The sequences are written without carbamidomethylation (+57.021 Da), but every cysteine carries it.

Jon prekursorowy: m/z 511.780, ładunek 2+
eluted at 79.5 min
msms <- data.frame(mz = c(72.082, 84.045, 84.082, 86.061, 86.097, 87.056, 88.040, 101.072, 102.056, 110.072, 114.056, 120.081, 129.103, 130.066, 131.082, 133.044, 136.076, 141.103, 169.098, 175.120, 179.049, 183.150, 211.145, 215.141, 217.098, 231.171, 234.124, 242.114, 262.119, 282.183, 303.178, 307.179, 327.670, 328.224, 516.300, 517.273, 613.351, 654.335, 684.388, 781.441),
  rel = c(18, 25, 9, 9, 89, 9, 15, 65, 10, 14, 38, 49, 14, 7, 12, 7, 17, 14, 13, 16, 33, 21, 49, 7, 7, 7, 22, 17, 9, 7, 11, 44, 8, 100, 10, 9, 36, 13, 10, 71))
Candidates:
1. [Acetyl]-AQPAPPMIR (almost certain, 99%)
PTMs: acetylation on the N-terminus | Chemical formula: C45H75N13O12S | Matched intensity: 46% | Cleavages seen: 6 of 8 | Measured neutral mass: 1021.545 Da
Matched peaks: 84.045 (immonium Q-NH3); 86.061 (a1); 86.097 (immonium L/I); 101.072 (immonium Q); 114.056 (b1); 175.120 (y1); 242.114 (b2); 307.179 (y5^2); 516.300 (y4); 613.351 (y5); 684.388 (y6); 781.441 (y7)

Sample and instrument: Sampled organism(s): Nematostella vectensis. Experimental condition: material: whole polyps (3 females pooled); strain: North Carolina population; treatment: control (20 °C, normal conditions). Digestion of the proteins employed trypsin. Instrument and fragmentation method: Q Exactive, HCD.